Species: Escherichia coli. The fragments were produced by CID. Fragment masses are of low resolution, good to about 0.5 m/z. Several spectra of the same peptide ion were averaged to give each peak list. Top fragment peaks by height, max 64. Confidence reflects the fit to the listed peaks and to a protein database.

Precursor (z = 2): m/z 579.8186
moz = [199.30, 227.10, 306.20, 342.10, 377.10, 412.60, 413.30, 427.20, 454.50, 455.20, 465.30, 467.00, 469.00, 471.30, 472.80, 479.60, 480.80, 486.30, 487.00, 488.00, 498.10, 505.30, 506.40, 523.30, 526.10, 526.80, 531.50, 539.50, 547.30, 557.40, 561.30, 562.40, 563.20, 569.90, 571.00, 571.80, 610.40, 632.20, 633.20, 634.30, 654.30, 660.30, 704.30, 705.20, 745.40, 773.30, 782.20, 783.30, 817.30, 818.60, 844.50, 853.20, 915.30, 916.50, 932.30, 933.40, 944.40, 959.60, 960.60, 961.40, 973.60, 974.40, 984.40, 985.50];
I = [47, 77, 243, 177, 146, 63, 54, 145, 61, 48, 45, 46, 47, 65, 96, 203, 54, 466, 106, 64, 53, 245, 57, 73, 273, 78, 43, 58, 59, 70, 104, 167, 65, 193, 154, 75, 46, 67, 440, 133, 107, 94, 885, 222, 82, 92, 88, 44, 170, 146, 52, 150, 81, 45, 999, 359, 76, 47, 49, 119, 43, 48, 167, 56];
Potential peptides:
* ILDIAQQAMR, 0.99
Modified residues: none
Elemental formula: C49H87N15O15S
Explained intensity: 59%
Protein's organism: Escherichia coli
Residues the ladder does not order: none
Ion assignments: b2 227.10, y2 306.20, b3 342.10, y3 377.10, a4 427.20, b4 455.20, y4 505.30, y4+i 506.40, y9^2 523.30, b5 526.10, y5 633.20, y5+i 634.30, b6 654.30, y6 704.30, y6+i 705.20, b7 782.20, b7+i 783.30, y7 817.30, y8-NH3 915.30, y8 932.30, y8+i 933.40, b9 984.40, b9+i 985.50